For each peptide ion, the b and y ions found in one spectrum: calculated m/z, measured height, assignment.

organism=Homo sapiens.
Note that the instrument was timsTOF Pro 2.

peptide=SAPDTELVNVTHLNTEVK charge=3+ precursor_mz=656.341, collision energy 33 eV
246.181:55 (y2)
420.732:47 (y7++)
471.256:42 (y8++)
476.271:41 (y4)
520.790:33 (y9++)
577.812:31 (y10++)
590.314:42 (y5)
627.346:43 (y11++)
683.888:55 (y12++)
703.398:66 (y6)
748.409:45 (y13++)
798.933:78 (y14++)
840.457:30 (y7)
856.447:58 (y15++)
904.973:90 (y16++)
941.505:100 (y8)
1040.573:23 (y9)
1154.616:23 (y10)
1253.685:42 (y11)
1495.812:2 (y13)

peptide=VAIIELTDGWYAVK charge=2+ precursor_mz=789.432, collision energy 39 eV
246.181:100 (y2)
284.197:79 (b3)
317.218:63 (y3)
397.281:74 (b4)
480.282:47 (y4)
526.324:56 (b5)
639.408:47 (b6)
666.361:77 (y5)
723.382:51 (y6)
838.409:57 (y7)
912.504:37 (b9)
939.457:96 (y8)
1052.541:56 (y9)
1181.584:38 (y10)
1294.668:65 (y11)
1332.683:24 (b12)

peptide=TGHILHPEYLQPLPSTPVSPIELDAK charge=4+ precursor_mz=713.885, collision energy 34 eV
524.764:93 (b9++)
534.800:80 (y10++)
575.304:100 (y5)
645.336:56 (b11++)
659.362:43 (b6)
785.440:70 (y7)
1068.594:46 (y10)
1289.664:22 (b11)
1353.711:40 (b25++)

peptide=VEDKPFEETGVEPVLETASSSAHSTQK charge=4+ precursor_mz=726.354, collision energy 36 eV
344.145:35 (b3)
376.219:16 (y3)
423.206:66 (b7++)
463.251:47 (y4)
472.240:23 (b4)
552.768:67 (y11++)
566.761:66 (b10++)
600.310:41 (y5)
617.289:82 (y12++)
671.347:35 (y6)
673.831:60 (y13++)
680.817:60 (b12++)
716.361:29 (b6)
723.365:67 (y14++)
758.379:25 (y7)
771.892:100 (y15++)
778.878:59 (b14++)
836.413:39 (y16++)
845.404:31 (b7)
845.411:34 (y8)
885.947:30 (y17++)
914.458:51 (y18++)
932.443:27 (y9)
964.982:57 (y19++)
974.447:32 (b8)
1003.480:24 (y10)
1029.499:48 (b19++)
1075.494:23 (b9)
1104.528:27 (y11)
1231.584:32 (b11)
1233.571:17 (y12)
1346.655:28 (y13)
1360.627:28 (b12)

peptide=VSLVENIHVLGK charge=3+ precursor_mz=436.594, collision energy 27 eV
300.192:38 (b3)
317.218:64 (y3)
416.287:65 (y4)
504.795:100 (y9++)
553.346:57 (y5)
561.338:20 (y10++)
666.430:39 (y6)
755.430:60 (b7)
780.473:47 (y7)
892.489:44 (b8)
909.515:38 (y8)
1008.584:48 (y9)